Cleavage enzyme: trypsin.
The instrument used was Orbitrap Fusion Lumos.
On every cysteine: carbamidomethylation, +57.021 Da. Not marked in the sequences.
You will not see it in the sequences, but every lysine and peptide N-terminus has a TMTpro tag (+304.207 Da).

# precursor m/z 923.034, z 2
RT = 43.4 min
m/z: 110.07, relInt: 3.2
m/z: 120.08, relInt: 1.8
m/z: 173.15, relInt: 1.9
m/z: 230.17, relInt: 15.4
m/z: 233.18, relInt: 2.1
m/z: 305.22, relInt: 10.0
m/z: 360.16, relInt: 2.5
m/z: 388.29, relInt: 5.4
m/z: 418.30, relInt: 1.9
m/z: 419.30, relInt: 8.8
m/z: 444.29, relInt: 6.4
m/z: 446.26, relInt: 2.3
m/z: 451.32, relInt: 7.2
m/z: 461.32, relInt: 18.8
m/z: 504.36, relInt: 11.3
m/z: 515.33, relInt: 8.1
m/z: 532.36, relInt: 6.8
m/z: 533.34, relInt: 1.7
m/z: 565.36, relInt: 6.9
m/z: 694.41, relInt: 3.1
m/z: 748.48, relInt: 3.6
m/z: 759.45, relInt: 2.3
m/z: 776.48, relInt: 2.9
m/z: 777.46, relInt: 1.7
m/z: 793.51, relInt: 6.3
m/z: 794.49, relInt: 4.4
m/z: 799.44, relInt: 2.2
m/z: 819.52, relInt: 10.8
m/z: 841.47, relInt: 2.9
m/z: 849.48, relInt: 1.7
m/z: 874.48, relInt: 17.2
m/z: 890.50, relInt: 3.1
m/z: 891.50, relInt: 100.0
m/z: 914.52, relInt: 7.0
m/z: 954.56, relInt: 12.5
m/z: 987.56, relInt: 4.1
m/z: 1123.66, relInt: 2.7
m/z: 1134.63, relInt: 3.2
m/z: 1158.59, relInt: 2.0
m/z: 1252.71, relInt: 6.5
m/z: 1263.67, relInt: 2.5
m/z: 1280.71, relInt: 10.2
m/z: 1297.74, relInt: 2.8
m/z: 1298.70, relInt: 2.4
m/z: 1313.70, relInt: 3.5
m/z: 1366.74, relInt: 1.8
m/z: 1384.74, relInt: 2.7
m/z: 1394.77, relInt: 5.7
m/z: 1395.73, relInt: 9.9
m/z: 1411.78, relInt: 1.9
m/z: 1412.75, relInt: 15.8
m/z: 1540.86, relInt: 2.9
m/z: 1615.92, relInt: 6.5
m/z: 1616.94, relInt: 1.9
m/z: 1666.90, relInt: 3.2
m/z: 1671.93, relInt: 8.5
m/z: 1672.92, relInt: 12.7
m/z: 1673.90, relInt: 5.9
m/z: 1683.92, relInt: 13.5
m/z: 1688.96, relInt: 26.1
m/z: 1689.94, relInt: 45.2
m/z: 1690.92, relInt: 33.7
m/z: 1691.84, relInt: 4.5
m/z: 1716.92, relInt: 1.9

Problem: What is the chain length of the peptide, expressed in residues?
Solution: Peptide length = 10 residues.

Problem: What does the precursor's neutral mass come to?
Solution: The value is 1844.053 Da, the product of (m/z − 1.00728) and 2.

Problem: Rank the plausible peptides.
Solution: RAPFDLFENK (confidence 0.99)

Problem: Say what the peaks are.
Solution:
m/z 891.50: b5
m/z 461.32: b1
m/z 874.48: b5-NH3
m/z 954.56: y5
m/z 504.36: a2
m/z 1280.71: b8
m/z 305.22: intact tag
m/z 515.33: b2-NH3
m/z 451.32: y1
m/z 914.52: precursor-NH3++
m/z 565.36: y2
m/z 532.36: b2
m/z 1252.71: a8
m/z 987.56: b6-NH3
m/z 748.48: a4
m/z 1313.70: y8
m/z 1134.63: b7-NH3
m/z 694.41: y3
m/z 776.48: b4
m/z 841.47: y4
m/z 1384.74: y9
m/z 360.16: PFD internal
m/z 1263.67: b8-NH3
m/z 446.26: b5++
m/z 759.45: b4-NH3
m/z 1366.74: y9-H2O
m/z 120.08: imm F

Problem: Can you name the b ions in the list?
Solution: b1, b2, b4, b5 and b8.

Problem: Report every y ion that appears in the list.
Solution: y1, y2, y3, y4, y5, y8 and y9.